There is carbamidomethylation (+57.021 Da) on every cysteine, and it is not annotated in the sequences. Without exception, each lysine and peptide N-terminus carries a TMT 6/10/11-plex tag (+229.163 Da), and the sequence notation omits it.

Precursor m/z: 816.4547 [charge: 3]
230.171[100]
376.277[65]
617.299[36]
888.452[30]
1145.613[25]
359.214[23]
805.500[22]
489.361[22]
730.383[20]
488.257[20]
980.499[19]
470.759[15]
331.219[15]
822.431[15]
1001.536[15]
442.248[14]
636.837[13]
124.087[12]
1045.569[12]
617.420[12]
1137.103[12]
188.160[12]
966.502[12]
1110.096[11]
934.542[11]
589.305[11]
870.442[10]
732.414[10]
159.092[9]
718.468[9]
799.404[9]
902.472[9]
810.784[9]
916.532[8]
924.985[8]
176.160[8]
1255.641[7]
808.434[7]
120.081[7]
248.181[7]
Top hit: EEELSALRDQLESTQIK (very strong, 99%)
PTMs: only the fixed ones; Monoisotopic mass: 2446.3321 Da; Share of listed intensity explained: 67%; Species: Mus musculus; Order not shown by the fragments: S5-A6, R8-D9, Q10-L11
Labelled peaks: y1 (376.277), y2 (489.361), y3 (617.420), y4 (718.468), y5 (805.500), y6 (934.542), b1 (359.214), b2 (488.257), b3 (617.299), b4 (730.383), b6 (888.452), b7 (1001.536), b9++ (636.837), y6-H2O (916.532), b5-H2O (799.404), b6-H2O (870.442), b9-NH3 (1255.641), a1 (331.219), a3 (589.305), precursor-NH3+++ (810.784), whole tag (230.171)

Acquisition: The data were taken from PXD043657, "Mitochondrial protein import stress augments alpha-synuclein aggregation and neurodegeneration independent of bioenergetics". The material is from Mus musculus. Enzymatic digestion was performed using trypsin. Data acquired on Orbitrap Fusion Lumos.